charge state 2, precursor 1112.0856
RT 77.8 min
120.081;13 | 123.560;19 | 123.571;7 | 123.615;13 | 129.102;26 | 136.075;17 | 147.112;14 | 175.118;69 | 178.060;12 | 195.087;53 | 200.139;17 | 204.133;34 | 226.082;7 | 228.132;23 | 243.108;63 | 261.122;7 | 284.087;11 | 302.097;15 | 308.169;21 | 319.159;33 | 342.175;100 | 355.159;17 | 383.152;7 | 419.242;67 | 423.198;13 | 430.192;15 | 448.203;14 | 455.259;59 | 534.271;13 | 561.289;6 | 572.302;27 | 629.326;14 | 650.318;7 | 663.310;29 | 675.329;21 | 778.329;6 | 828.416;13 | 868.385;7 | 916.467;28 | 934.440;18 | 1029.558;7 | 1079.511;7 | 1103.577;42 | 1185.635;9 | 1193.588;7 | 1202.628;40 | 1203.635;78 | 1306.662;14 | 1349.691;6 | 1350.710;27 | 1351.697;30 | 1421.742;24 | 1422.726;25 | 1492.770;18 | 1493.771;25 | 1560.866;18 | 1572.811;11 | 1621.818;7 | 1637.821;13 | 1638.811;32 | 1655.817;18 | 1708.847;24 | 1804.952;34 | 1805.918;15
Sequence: NQVIIPLVLSPDRDEDLMR - near certain
Molecular formula: C96H163N27O31S
Calculated monoisotopic mass: 2222.1729 Da
Bonds covered: 10 of 18
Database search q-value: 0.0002
Organism: Mus musculus
Stretches of unproven order: N1-Q2, P6-D12, L17-M18
Fragment ions:
120.081;13 <unknown> | 123.560;19 <unknown> | 123.571;7 <unknown> | 123.615;13 <unknown> | 129.102;26 <unknown> | 136.075;17 <unknown> | 147.112;14 <unknown> | 175.118;69 <y1> | 178.060;12 <unknown> | 195.087;53 <unknown> | 200.139;17 <internal QV-CO> | 204.133;34 <unknown> | 226.082;7 <b2-NH3> | 228.132;23 <internal QV> | 243.108;63 <b2> | 261.122;7 <unknown> | 284.087;11 <unknown> | 302.097;15 <unknown> | 308.169;21 <unknown> | 319.159;33 <unknown> | 342.175;100 <b3> | 355.159;17 <unknown> | 383.152;7 <unknown> | 419.242;67 <y3> | 423.198;13 <unknown> | 430.192;15 <unknown> | 448.203;14 <unknown> | 455.259;59 <b4> | 534.271;13 <y4> | 561.289;6 <unknown> | 572.302;27 <unknown> | 629.326;14 <unknown> | 650.318;7 <unknown> | 663.310;29 <y5> | 675.329;21 <unknown> | 778.329;6 <y6> | 828.416;13 <y14++> | 868.385;7 <unknown> | 916.467;28 <unknown> | 934.440;18 <y7> | 1029.558;7 <unknown> | 1079.511;7 <unknown> | 1103.577;42 <p-NH3++> | 1185.635;9 <unknown> | 1193.588;7 <unknown> | 1202.628;40 <unknown> | 1203.635;78 <unknown> | 1306.662;14 <unknown> | 1349.691;6 <unknown> | 1350.710;27 <unknown> | 1351.697;30 <unknown> | 1421.742;24 <unknown> | 1422.726;25 <unknown> | 1492.770;18 <unknown> | 1493.771;25 <unknown> | 1560.866;18 <b14> | 1572.811;11 <unknown> | 1621.818;7 <unknown> | 1637.821;13 <y14-H2O> | 1638.811;32 <y14-NH3> | 1655.817;18 <y14> | 1708.847;24 <unknown> | 1804.952;34 <b16> | 1805.918;15 <unknown>

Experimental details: The sample originates from Mus musculus. Enzymatic digestion was performed using trypsin. The measurements used Q Exactive HF as the mass spectrometer and HCD for fragmentation.